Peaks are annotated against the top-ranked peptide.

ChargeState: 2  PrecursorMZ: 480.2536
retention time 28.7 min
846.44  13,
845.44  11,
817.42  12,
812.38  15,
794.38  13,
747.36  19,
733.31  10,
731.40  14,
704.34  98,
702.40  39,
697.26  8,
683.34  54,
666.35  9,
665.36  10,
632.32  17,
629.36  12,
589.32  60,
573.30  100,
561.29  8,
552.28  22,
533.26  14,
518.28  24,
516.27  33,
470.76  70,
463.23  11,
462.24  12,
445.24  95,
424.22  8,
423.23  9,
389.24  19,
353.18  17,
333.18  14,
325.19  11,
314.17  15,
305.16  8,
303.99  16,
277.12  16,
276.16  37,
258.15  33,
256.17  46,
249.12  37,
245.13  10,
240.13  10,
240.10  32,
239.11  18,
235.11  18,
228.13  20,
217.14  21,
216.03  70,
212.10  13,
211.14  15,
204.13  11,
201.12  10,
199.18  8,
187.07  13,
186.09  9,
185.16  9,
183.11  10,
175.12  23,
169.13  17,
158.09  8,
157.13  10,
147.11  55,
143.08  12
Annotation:
573.30	y7
704.34	y8
445.24	y5
147.11	y1
256.17	b3
817.42	y9
143.08	b2
204.13	y2
First choice: AAIMGAPGSGK
Conf.: near certain
Alternatives: none
Calculated monoisotopic mass: 958.4906 Da | Mass error: +2.1 ppm | Explained intensity: 28% | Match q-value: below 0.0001 | Protein's organism: Bos taurus | Neutral mass: 958.493 Da | Residues whose order the peaks leave open: G5-A6, P7-S9

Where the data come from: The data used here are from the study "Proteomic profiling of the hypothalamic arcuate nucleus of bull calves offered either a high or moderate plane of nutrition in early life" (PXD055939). Material from Bos taurus was analysed. Sample conditions: material: hypothalamic arcuate nucleus. Protease for the digest: trypsin. For these measurements the instrument was Q Exactive HF and fragmentation was done by HCD.